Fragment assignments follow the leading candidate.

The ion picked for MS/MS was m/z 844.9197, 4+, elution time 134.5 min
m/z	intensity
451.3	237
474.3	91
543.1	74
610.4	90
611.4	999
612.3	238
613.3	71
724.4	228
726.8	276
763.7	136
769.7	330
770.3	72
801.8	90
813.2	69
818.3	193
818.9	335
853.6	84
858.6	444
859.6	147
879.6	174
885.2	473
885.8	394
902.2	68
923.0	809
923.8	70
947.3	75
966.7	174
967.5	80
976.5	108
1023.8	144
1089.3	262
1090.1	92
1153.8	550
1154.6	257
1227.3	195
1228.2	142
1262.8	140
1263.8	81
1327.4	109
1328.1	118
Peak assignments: 451.3 (y1), 611.4 (y2), 724.4 (y3), 853.6 (y4), 763.7 (b5), 947.3 (b7), 474.3 (b7++), 543.1 (b8++), 801.8 (b13++), 858.6 (b14++), 902.2 (b15++), 966.7 (b16++), 1023.8 (b17++), 1089.3 (b18++), 1153.8 (b19++), 1227.3 (b20++), 1262.8 (b21++), 1327.4 (b22++), 612.3 (y2 M+1)
Peptide: [TMTpro]-TSAAQAIHPGC[Carbamidomethyl]GFLSENMEFAELC[Carbamidomethyl]K[TMTpro]
Conf.: firm, 99%
Organism: Homo sapiens

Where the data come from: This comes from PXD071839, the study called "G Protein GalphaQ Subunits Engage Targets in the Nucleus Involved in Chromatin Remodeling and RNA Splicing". The sample is from Homo sapiens. Sample details: strain: HEK293A; material: cells; extract: streptavidin pulldown of biotinylated proteins; multiplexed conditions: Galphaq(Q209L)-TurboID, Galphaq(wild type)-TurboID, TurboID-CaaX control. Peptides were produced with trypsin as the protease. MS/MS on Orbitrap Fusion, fragmentation by CID. Fragment tolerance: 0.5 m/z.